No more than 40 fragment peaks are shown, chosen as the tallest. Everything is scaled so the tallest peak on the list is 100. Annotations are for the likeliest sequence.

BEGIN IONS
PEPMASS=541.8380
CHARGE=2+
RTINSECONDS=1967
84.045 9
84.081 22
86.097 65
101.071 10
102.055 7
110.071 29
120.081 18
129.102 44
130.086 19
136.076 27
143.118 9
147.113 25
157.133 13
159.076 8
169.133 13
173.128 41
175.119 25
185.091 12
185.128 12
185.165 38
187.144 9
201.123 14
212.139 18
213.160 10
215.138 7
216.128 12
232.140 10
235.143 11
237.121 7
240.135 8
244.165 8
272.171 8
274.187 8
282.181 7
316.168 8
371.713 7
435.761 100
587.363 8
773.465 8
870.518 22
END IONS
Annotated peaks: imm(K-17) at 84.081, imm(L/I) at 86.097, y1-18 at 129.102, y1-17 at 130.086, y1 at 147.113, a2 at 185.165, b2 at 213.160, y8^2 at 435.761, y5 at 587.363, y7 at 773.465, y8 at 870.518
Peptide call: LVPSVNGIRK 0.90
Molecular formula: C48H87N15O13
Calculated monoisotopic mass: 1081.6608 Da
Mass error: +0.6 ppm
Intensity explained: 49%
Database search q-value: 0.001
From protein: C-1-tetrahydrofolate synthase, cytoplasmic (Mthfd1, Q922D8)
Position in protein: 479-488
Residues the ladder does not order: L1-V2, S4-V5, N6-R9

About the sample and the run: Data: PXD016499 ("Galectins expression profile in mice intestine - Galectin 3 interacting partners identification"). The material is from Mus musculus. Sample conditions: strain: C57BL/6; material: jejunum enterocytes. Proteins were cut into peptides with trypsin. The data were collected using HCD fragmentation.